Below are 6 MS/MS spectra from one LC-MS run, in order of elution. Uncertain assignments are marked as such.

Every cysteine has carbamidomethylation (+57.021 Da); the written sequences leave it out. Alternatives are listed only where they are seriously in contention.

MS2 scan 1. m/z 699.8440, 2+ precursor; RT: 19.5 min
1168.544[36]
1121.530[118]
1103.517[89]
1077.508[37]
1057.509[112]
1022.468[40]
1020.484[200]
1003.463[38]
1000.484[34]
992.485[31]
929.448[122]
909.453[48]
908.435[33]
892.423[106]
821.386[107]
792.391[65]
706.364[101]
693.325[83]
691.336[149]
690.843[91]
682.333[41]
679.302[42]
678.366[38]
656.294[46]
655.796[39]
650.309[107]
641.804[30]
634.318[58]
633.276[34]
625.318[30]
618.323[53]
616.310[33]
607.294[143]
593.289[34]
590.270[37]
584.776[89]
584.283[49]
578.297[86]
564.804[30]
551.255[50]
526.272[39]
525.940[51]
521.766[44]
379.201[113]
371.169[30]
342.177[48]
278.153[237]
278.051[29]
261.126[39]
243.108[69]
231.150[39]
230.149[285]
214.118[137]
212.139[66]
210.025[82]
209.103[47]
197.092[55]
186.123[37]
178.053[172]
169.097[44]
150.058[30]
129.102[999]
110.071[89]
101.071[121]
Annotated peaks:
m/z 150.058: y1 +M
m/z 278.153: y2 +K
m/z 379.201: y3 +T
m/z 578.297: y5 +AQ
m/z 693.325: y6 +D
m/z 792.391: y7 +V
m/z 929.448: y8 +H
m/z 1000.484: y9 +A
m/z 1057.509: y10 +G
m/z 593.289: y11++ +Q
m/z 650.309: y12++ +N
m/z 214.118: b2 +VN
m/z 342.177: b3 +Q
m/z 607.294: b6 +GAH
m/z 706.364: b7 +V
m/z 821.386: b8 +D
m/z 892.423: b9 +A
m/z 1020.484: b10 +Q
m/z 1121.530: b11 +T
m/z 625.318: b12++ +K
m/z 261.126: y2-NH3
m/z 1168.544: y11-NH3
m/z 584.283: y11-H2O++
m/z 584.776: y11-NH3++
m/z 197.092: b2-NH3
m/z 590.270: b6-NH3
m/z 1003.463: b10-NH3
m/z 1103.517: b11-H2O
m/z 616.310: b12-H2O++
m/z 186.123: a2
m/z 678.366: a7
m/z 992.485: a10
m/z 690.843: precursor-H2O++
m/z 691.336: precursor-NH3++
m/z 209.103: int. AH
m/z 212.139: int. TK-H2O
m/z 230.149: int. TK
m/z 243.108: int. NQ
m/z 371.169: int. NQGA
m/z 101.071: immonium Q
m/z 110.071: immonium H
Sequences that fit:
  VNQGAHVDAQTKM - 99%
Modifications: none | From protein: Ankyrin-3 (ANK3, Q12955) | Neutral mass: 1397.673 Da

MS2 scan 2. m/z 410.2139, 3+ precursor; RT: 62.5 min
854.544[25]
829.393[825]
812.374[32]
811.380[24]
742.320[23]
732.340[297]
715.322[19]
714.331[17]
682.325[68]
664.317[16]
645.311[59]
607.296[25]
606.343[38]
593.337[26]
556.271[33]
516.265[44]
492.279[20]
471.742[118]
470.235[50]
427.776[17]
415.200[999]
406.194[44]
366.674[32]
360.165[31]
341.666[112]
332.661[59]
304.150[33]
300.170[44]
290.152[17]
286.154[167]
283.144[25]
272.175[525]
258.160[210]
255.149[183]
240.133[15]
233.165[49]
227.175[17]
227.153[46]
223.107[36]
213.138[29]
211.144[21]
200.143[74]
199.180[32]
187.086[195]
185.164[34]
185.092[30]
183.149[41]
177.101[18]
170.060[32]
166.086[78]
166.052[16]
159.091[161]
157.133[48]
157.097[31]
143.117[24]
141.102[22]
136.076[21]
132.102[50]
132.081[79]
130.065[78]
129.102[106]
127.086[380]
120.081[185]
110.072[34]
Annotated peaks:
m/z 166.086: y1 +F
m/z 223.107: y2 +G
m/z 360.165: y3 +H
m/z 516.265: y4 +R
m/z 645.311: y5 +E
m/z 732.340: y6 +S
m/z 366.674: y6++
m/z 829.393: y7 +P
m/z 415.200: y7++
m/z 471.742: y8++ +I
m/z 286.154: b2 +VW
m/z 714.331: y6-H2O
m/z 811.380: y7-H2O
m/z 812.374: y7-NH3
m/z 406.194: y7-H2O++
m/z 556.271: y9-NH3++
m/z 258.160: a2
m/z 157.097: int. PS-CO
m/z 183.149: int. IP-CO
m/z 185.092: int. PS
m/z 211.144: int. IP
m/z 272.175: int. WI-CO
m/z 300.170: int. WI
m/z 470.235: int. PSER
m/z 607.296: int. PSERH
m/z 664.317: int. PSERHG
m/z 110.072: immonium H
m/z 120.081: immonium F
m/z 159.091: immonium W
Sequences that fit:
  VWIPSERHGF via the M+1 peak - 99%
Modifications: none | From protein: Myosin-10 (MYH10, P35580) | Neutral mass: 1227.620 Da (M+1 peak)

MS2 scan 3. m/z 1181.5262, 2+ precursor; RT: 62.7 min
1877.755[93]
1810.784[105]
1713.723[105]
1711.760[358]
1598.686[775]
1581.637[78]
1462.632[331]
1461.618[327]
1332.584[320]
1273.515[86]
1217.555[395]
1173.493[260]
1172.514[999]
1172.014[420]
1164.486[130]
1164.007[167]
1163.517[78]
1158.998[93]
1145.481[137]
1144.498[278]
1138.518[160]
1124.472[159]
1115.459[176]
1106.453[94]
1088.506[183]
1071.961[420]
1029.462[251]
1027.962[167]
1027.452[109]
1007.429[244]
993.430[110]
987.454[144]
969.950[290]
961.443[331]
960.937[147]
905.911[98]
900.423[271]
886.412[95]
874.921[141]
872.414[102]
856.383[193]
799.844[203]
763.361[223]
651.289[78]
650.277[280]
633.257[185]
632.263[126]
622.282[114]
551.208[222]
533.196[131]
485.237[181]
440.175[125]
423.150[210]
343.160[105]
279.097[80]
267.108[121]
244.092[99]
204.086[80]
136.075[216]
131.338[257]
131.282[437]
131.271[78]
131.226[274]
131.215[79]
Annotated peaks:
m/z 485.237: y4
m/z 886.412: y7 +NRM
m/z 987.454: y8 +T
m/z 1088.506: y9 +T
m/z 1217.555: y10 +E
m/z 1332.584: y11 +D
m/z 1461.618: y12 +E
m/z 1598.686: y13 +H
m/z 799.844: y13++
m/z 1711.760: y14 +L
m/z 856.383: y14++
m/z 905.911: y15++ +V
m/z 969.950: y16++ +Q
m/z 1027.452: y17++ +D
m/z 423.150: b4
m/z 551.208: b5 +Q
m/z 650.277: b6 +V
m/z 763.361: b7 +L
m/z 900.423: b8 +H
m/z 1029.462: b9 +E
m/z 1144.498: b10 +D
m/z 1273.515: b11 +E
m/z 1007.429: b17++
m/z 1071.961: b18++ +E
m/z 1115.459: b19++ +S
m/z 1581.637: y13-NH3
m/z 960.937: y16-H2O++
m/z 961.443: y16-NH3++
m/z 533.196: b5-H2O
m/z 632.263: b6-H2O
m/z 633.257: b6-NH3
m/z 1106.453: b19-H2O++
m/z 622.282: a6
m/z 1172.014: precursor-H2O++
m/z 1172.514: precursor-NH3++
m/z 244.092: int. DQ
m/z 267.108: int. HE
m/z 279.097: int. YD
m/z 343.160: int. DQV
m/z 136.075: immonium Y
m/z 1027.962: y17++ M+1
m/z 1462.632: y12 M+1
Sequences that fit:
  SGYDQVLHEDETTNRMHESL via the M+1 peak - 99%
Modifications: none | From protein: Guanine nucleotide-binding protein G(o) subunit alpha (GNAO1, P09471) | Neutral mass: 2361.038 Da (M+1 peak)

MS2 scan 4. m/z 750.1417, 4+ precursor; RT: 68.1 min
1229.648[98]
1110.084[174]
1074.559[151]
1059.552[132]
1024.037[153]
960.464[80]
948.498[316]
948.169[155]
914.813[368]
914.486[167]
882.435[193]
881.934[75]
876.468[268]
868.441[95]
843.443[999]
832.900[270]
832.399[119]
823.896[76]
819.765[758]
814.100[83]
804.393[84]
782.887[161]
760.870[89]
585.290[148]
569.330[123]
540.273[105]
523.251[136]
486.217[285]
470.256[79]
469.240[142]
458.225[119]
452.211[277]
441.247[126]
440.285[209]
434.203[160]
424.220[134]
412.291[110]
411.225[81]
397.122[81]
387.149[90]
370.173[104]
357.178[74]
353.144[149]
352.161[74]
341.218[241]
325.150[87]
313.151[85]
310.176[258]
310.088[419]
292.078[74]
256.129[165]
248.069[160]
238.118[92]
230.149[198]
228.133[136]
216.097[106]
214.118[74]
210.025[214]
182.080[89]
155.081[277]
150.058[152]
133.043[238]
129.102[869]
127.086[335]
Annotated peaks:
m/z 182.080: y1 +Y
m/z 310.176: y2 +K
m/z 411.225: y3 +T
m/z 782.887: y14++
m/z 1229.648: y22++
m/z 914.813: y25+++ +NVA
m/z 948.498: y26+++ +T
m/z 155.081: b2 +GP
m/z 256.129: b3 +T
m/z 370.173: b4 +N
m/z 469.240: b5 +V
m/z 540.273: b6 +A
m/z 238.118: b3-H2O
m/z 352.161: b4-H2O
m/z 353.144: b4-NH3
m/z 452.211: b5-NH3
m/z 523.251: b6-NH3
m/z 127.086: a2
m/z 228.133: a3
m/z 441.247: a5
m/z 313.151: int. PTN
Sequences that fit:
  GPTNVAPIIN(deam)RVAEPAQREQSTGQATKY - 50%
  GPTNVAPIINRVAEPAQREQSTGQATKY via the M+1 peak - 40%
From protein: Copine-6 (CPNE6, O95741) | Neutral mass: 2996.538 Da

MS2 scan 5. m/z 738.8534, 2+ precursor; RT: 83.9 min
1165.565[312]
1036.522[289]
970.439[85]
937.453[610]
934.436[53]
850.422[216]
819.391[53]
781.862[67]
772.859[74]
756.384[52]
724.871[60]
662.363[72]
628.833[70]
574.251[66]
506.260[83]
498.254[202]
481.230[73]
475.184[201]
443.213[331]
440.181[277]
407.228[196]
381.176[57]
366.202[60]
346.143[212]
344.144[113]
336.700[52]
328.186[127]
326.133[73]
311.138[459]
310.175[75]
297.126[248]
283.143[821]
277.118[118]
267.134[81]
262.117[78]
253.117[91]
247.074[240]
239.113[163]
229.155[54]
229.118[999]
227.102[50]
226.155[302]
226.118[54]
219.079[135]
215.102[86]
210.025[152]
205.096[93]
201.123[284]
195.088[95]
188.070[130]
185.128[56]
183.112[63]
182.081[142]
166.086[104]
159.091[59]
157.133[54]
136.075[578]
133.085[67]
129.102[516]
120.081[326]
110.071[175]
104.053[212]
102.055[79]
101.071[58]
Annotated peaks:
m/z 182.081: y1 +Y
m/z 253.117: y2 +A
m/z 506.260: y5 +PGV
m/z 662.363: y6 +R
m/z 850.422: y8 +GM
m/z 937.453: y9 +S
m/z 1036.522: y10 +V
m/z 1165.565: y11 +E
m/z 311.138: b2 +YF
m/z 440.181: b3 +E
m/z 970.439: b8
m/z 283.143: a2
m/z 201.123: int. EV-CO
m/z 229.118: int. EV
m/z 277.118: int. FE
m/z 102.055: immonium E
m/z 104.053: immonium M
m/z 120.081: immonium F
m/z 136.075: immonium Y
Sequences that fit:
  YFEVSGMRPGVAY via the M+1 peak - 99%
Modifications: none | From protein: Cytosolic carboxypeptidase 1 (AGTPBP1, Q9UPW5) | Neutral mass: 1475.692 Da (M+1 peak)

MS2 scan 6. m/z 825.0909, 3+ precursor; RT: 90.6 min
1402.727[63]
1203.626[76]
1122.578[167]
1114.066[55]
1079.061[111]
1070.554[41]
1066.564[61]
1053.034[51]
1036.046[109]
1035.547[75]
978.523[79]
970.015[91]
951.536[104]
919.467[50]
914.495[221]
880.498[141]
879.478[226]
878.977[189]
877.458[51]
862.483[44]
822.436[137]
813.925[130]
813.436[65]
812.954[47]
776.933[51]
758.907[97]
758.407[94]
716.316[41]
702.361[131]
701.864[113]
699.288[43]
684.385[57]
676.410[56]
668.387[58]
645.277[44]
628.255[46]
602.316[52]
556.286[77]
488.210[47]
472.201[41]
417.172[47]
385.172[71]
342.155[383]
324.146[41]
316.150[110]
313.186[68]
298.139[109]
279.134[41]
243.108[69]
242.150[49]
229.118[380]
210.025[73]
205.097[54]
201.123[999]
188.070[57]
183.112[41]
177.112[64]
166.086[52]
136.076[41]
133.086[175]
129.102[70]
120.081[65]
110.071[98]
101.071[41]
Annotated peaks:
m/z 205.097: y1 +W
m/z 342.155: y2 +H
m/z 556.286: y4 +TI
m/z 684.385: y5 +K
m/z 880.498: y7 +PV
m/z 951.536: y8 +A
m/z 1066.564: y9 +D
m/z 1203.626: y10 +H
m/z 602.316: y10++
m/z 1402.727: y12 +AQ
m/z 701.864: y12++
m/z 758.407: y13++ +I
m/z 822.436: y14++ +Q
m/z 878.977: y15++ +I
m/z 914.495: y16++ +A
m/z 978.523: y17++ +Q
m/z 1035.547: y18++ +N
m/z 1079.061: y19++ +S
m/z 1122.578: y20++ +S
m/z 229.118: b2 +DL
m/z 316.150: b3 +S
m/z 645.277: b6 +SNQ
m/z 716.316: b7 +A
m/z 1070.554: b10 +IQI
m/z 324.146: y2-H2O
m/z 813.436: y14-H2O++
m/z 813.925: y14-NH3++
m/z 970.015: y17-NH3++
m/z 1114.066: y20-NH3++
m/z 298.139: b3-H2O
m/z 385.172: b4-H2O
m/z 628.255: b6-NH3
m/z 699.288: b7-NH3
m/z 201.123: a2
m/z 242.150: int. IQ
m/z 243.108: int. NQ
m/z 313.186: int. QAI
m/z 417.172: int. SSNQ
m/z 676.410: int. PVKTIH
m/z 101.071: immonium Q
m/z 110.071: immonium H
m/z 702.361: y12++ M+1
m/z 758.907: y13++ M+1
m/z 879.478: y15++ M+1
m/z 1036.046: y18++ M+1
Sequences that fit:
  DLSSNQAIQIAQHDAPVKTIHW via the M+1 peak - 99%
Modifications: none | From protein: mRNA export factor RAE1 (RAE1, P78406) | Neutral mass: 2472.251 Da (M+1 peak)

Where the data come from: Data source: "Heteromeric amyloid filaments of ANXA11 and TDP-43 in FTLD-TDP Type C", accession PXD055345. Biological source: Homo sapiens. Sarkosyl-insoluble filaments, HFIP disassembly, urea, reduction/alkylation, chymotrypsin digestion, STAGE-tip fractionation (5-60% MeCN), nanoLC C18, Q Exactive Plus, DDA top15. Recorded for this sample: material: prefrontal cortex, sarkosyl-insoluble filament extract; clinical group: FTLD-TDP type C; extract: sarkosyl-insoluble, chymotrypsin digest; fraction: 1. enzyme=chymotrypsin. MS/MS on Q Exactive Plus, fragmentation by HCD.